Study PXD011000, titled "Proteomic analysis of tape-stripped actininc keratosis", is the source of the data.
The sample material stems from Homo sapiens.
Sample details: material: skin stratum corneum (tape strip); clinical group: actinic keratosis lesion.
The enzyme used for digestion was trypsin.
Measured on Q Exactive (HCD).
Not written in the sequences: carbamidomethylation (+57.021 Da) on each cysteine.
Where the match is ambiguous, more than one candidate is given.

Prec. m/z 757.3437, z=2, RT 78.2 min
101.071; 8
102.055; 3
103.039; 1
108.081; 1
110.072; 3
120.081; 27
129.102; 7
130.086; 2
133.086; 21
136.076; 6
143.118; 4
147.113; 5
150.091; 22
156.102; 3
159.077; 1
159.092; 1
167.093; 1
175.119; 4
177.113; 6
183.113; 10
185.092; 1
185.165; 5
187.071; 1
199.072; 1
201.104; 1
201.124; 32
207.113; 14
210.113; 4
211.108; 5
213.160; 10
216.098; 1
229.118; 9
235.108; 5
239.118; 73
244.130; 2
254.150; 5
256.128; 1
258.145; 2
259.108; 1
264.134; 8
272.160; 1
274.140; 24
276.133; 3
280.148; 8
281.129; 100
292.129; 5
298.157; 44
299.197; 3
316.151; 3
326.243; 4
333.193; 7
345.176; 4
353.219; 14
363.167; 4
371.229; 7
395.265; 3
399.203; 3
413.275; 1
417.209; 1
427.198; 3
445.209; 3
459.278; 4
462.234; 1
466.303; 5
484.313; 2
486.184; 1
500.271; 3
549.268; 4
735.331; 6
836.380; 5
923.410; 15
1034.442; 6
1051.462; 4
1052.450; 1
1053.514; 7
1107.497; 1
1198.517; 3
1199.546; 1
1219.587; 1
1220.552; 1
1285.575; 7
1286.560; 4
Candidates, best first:
#1 EVSFQSTGESEWK | very high
Elemental formula: C66H96N16O25
Protein's organism: Homo sapiens
Residues the ladder does not order: E1-V2, S6-T7
Fragment annotation: 101.071 (Imm-Q) | 102.055 (a1) | 120.081 (Imm-F) | 129.102 (y1-H2O) | 130.086 (y1-NH3) | 147.113 (y1) | 159.092 (Imm-W) | 201.124 (a2) | 211.108 (b2-H2O) | 229.118 (b2) | 316.151 (b3) | 333.193 (y2) | 363.167 (internal-SFQ) | 445.209 (b4-H2O) | 462.234 (y3) | 549.268 (y4) | 735.331 (y6) | 836.380 (b8) | 923.410 (y8) | 1034.442 (b10-H2O) | 1051.462 (y9) | 1052.450 (b10) | 1285.575 (y11)